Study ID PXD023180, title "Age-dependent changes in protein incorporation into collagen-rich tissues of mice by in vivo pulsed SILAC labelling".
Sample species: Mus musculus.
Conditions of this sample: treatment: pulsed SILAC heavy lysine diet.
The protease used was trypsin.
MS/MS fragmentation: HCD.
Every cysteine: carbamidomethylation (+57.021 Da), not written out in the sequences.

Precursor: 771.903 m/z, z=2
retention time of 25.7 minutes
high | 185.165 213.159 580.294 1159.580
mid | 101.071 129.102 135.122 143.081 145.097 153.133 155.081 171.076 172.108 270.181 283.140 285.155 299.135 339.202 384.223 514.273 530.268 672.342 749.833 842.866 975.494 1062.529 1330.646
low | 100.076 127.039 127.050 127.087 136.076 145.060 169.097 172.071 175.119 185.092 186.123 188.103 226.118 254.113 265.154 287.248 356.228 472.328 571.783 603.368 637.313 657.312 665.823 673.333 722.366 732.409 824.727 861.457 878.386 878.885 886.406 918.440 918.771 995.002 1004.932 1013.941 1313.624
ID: VLGNPSNEEMNAK[Label:13C(6)]K[Label:13C(6)]
How sure: confident
Not ruled out: none close
Mods: a heavy SILAC label on K13 and a heavy SILAC label on K14
Monoisotopic mass: 1541.7910 Da
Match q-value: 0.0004
Source protein: Myosin light chain 1/3, skeletal muscle isoform (Myl1, P05977)
Neutral mass: 1541.791 Da
Order not shown by the fragments: N11-A12
Matched peaks:
- y1-H2O, 135.122
- y1, 153.133
- int GN, 172.071
- int PS, 185.092
- a2, 185.165
- b2, 213.159
- b3, 270.181
- int LGN, 285.155
- y2, 287.248
- int NPS, 299.135
- a4, 356.228
- b4, 384.223
- y4, 472.328
- y10-NH3²⁺, 571.783
- y10²⁺, 580.294
- y5, 603.368
- y11²⁺, 637.313
- y12-NH3²⁺, 657.312
- y12²⁺, 665.823
- y13²⁺, 722.366
- y6, 732.409
- y7, 861.457
- y8, 975.494
- y9, 1062.529
- y10, 1159.580
- y12-NH3, 1313.624
- y12, 1330.646